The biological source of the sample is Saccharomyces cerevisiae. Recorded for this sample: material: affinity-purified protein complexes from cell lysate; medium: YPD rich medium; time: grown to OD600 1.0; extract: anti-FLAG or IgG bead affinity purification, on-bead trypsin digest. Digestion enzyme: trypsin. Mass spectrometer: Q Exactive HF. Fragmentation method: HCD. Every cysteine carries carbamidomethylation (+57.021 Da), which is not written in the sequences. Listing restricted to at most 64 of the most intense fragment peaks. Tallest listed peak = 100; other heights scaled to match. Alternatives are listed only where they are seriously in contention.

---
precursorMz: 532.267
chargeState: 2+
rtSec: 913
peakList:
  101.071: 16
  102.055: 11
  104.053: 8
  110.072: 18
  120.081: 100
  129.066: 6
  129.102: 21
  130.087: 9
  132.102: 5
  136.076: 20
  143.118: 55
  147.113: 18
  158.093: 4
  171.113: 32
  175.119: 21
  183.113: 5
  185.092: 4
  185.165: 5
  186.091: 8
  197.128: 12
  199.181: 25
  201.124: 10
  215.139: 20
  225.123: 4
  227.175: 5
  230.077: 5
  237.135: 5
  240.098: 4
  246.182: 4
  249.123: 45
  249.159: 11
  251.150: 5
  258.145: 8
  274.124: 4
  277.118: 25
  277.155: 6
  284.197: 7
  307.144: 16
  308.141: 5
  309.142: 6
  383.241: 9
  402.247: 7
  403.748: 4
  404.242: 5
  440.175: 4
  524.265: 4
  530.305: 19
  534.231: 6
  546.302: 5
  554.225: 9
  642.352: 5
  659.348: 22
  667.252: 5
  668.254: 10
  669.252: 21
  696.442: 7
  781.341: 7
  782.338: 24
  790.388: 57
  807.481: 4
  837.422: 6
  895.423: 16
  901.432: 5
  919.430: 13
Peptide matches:
1. AVIIDNMCK (likely)
Neutral mass: 1062.519 Da
Annotation: 147.113 y1+, 307.144 y2+, 667.252 y5+, 171.113 b2+, 284.197 b3+, 129.102 y1-H2O+, 130.087 y1-NH3+, 143.118 a2+, 104.053 Imm-M